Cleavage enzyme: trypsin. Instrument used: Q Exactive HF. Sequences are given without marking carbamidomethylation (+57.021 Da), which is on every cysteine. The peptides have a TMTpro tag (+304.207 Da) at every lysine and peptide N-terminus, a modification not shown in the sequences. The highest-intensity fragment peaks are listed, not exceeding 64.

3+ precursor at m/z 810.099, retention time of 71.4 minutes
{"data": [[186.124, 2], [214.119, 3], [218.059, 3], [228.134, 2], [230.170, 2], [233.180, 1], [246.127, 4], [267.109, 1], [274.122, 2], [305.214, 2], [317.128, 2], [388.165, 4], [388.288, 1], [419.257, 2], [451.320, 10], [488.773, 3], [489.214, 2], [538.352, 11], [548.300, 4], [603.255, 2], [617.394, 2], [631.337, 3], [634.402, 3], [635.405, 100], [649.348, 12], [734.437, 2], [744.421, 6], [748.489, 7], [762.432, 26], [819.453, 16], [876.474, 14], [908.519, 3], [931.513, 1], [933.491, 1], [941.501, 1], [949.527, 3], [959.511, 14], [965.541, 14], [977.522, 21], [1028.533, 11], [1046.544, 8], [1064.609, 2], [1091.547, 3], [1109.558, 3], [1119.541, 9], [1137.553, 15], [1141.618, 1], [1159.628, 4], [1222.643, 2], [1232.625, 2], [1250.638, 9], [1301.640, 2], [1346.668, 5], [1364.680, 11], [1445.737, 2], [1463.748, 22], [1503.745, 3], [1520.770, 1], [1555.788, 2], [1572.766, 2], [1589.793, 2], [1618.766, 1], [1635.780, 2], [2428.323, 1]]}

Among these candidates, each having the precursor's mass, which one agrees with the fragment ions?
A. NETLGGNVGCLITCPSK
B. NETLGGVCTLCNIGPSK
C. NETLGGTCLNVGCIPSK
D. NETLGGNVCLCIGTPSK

C

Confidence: 0.99
Fragment assignments: 186.12 is int NV-CO; 214.12 is int NV; 218.06 is int GC; 228.13 is int LN; 246.13 is int CL-CO; 274.12 is int CL; 305.21 is whole tag; 317.13 is int VGC; 388.17 is int CLN; 419.26 is b1; 451.32 is y1; 489.21 is int TCLN; 538.35 is y2; 548.30 is b2; 617.39 is y3-H2O; 631.34 is b3-H2O; 635.41 is y3; 649.35 is b3; 734.44 is a4; 744.42 is b4-H2O; 748.49 is y4; 762.43 is b4; 819.45 is b5; 876.47 is b6; 908.52 is y5; 949.53 is a7; 959.51 is b7-H2O; 965.54 is y6; 977.52 is b7; 1064.61 is y7; 1109.56 is a8; 1119.54 is b8-H2O; 1137.55 is b8; 1222.64 is a9; 1232.63 is b9-H2O; 1250.64 is b9; 1346.67 is b10-H2O; 1364.68 is b10; 1445.74 is b11-H2O; 1463.75 is b11; 1503.75 is b12-NH3; 1520.77 is b12